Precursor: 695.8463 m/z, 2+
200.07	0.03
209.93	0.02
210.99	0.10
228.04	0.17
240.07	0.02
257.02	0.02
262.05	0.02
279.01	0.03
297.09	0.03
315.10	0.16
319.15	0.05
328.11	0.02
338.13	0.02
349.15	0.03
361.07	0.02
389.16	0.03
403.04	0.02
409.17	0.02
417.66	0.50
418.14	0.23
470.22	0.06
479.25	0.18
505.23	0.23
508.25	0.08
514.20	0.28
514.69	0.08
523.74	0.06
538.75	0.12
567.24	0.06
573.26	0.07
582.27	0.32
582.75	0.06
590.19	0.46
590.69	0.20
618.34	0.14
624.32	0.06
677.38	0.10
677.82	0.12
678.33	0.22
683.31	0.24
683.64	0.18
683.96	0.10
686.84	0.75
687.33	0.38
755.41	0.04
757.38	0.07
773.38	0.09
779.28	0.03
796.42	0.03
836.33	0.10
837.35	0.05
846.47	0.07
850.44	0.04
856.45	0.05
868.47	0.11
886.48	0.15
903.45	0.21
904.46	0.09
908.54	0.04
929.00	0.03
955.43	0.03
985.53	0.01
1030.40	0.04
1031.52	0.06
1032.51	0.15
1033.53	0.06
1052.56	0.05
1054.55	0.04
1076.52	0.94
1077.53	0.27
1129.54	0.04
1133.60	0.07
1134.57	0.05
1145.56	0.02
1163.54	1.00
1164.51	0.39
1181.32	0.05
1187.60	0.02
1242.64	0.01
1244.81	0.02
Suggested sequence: NLSPAEEAAFVDK
Certainty: confident, 99%
Modifications: none
Monoisotopic mass: 1389.6776 Da
Error: +0.3 ppm
Cleavages seen: 7 of 12
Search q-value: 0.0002
Matched peaks:
1163.54  y11
1076.52  y10
686.84  parent-H2O²⁺
1164.51  y11 isotope
582.27  y11²⁺
1077.53  y10 isotope
228.04  b2
315.10  b3
538.75  y10²⁺
210.99  b2-NH3
508.25  y4
908.54  y8
1030.40  b10
1129.54  b11
297.09  b3-H2O
200.07  a2
779.28  y7
361.07  y3
262.05  y2
1145.56  y11-H2O

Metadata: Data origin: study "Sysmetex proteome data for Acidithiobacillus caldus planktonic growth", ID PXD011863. The sample analysed here came from Acidithiobacillus caldus. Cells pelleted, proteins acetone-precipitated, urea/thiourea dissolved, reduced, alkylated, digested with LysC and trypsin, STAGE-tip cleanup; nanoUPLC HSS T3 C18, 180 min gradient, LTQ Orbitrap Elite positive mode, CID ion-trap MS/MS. The sample: material: planktonic cells. Digestion: trypsin. The spectra were recorded on LTQ Orbitrap Elite. Fragments were measured at unit resolution, so match them within 0.5 m/z.